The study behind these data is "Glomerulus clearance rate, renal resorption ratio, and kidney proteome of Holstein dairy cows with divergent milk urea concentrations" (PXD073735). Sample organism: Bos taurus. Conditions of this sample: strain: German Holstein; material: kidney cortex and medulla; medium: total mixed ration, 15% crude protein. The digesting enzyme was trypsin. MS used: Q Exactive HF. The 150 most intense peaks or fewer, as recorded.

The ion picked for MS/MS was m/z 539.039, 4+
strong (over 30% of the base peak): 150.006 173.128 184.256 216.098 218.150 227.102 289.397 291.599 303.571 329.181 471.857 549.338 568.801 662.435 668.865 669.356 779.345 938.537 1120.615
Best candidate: SQLYPEVSLEEFRPFLAK - 90%
PTMs: none
Elemental formula: C101H153N23O29
Calculated mass: 2152.1205 Da
Share of listed intensity explained: 37%
Bond coverage: 5 of 17
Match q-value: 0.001
Source protein: COMM domain-containing protein 1 (COMMD1, Q2M2T5)
Fragment ions: y2 at 218.150, y9²⁺ at 568.801, y11²⁺ at 668.865, b2 at 216.098, b3 at 329.181